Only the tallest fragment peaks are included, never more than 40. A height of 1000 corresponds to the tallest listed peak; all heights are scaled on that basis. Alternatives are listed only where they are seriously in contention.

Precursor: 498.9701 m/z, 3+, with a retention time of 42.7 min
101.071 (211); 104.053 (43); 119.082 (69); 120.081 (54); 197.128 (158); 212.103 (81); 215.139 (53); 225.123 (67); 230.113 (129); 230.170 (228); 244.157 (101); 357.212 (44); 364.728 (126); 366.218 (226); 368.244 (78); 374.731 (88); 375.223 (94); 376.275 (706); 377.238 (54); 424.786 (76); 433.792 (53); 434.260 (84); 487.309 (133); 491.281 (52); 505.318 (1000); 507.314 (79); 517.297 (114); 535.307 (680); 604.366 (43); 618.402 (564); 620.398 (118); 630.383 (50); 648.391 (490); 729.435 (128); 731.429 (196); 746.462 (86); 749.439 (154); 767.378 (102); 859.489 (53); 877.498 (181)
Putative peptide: (tmt)-FGTLTQLEK(tmt), probability 0.99
Precursor mass error: +1.7 ppm | Share of listed intensity explained: 85% | Bonds covered: 8 of 8 | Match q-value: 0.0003 | Observed mass: 1493.888 Da | Residues the ladder does not order: none
Ions assigned: {"505.318": "y2", "376.275": "y1", "535.307": "b3", "618.402": "y3", "648.391": "b4", "230.170": "intact tag", "101.071": "imm. Q", "731.429": "b5-H2O", "877.498": "b6", "197.128": "internal-TL-H2O", "749.439": "b5", "487.309": "y2-H2O", "230.113": "internal-TQ", "729.435": "y4-NH3", "364.728": "y4-H2O(2+)", "620.398": "a4", "517.297": "b3-H2O", "244.157": "y2-H2O(2+)", "746.462": "y4", "434.260": "b2", "212.103": "internal-TQ-H2O", "507.314": "a3", "120.081": "imm. F", "377.238": "b1", "859.489": "b6-H2O", "215.139": "internal-TL", "630.383": "b4-H2O"}

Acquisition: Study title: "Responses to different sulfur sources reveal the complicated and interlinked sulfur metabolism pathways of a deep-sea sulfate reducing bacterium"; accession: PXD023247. Species of origin: Oceanidesulfovibrio marinus. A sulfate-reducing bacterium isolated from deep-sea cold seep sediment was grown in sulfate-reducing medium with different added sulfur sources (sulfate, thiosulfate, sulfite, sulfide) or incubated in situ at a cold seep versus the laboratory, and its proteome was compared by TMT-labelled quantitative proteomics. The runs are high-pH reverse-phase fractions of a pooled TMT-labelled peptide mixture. Experimental condition: run type: fraction series; strain: CS1; material: cells. Digestion protease: trypsin. Tandem mass spectra were obtained on Q Exactive Plus by means of HCD fragmentation.